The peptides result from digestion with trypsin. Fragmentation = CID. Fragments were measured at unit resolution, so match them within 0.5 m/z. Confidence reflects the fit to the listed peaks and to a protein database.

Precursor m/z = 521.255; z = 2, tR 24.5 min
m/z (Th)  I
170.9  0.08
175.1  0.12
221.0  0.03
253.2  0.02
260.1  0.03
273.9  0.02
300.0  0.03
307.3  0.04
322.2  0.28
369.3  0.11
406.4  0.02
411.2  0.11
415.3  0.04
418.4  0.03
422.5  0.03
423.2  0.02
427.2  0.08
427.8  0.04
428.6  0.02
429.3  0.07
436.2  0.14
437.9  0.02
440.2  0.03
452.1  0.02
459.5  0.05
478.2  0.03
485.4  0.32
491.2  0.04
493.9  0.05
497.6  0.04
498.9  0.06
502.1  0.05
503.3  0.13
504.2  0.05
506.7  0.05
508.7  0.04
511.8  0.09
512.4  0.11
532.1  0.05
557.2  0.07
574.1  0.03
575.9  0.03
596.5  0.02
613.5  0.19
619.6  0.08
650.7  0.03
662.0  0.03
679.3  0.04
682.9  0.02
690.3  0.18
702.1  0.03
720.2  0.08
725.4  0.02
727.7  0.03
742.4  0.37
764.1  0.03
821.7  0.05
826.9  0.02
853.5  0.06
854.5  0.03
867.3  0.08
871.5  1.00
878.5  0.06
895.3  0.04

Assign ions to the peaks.
mz,ion
175.1,y1 +R
322.2,y2 +F
485.4,y3 +Y
613.5,y4 +Q
742.4,y5 +E
871.5,y6 +E
436.2,y6++
429.3,b4
557.2,b5 +Q
720.2,b6 +Y
867.3,b7 +F
725.4,y5-NH3
411.2,b4-H2O
512.4,prec-H2O++

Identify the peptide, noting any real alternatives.
AVEEQYFR, 0.99

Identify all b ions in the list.
b4, b5, b6 and b7.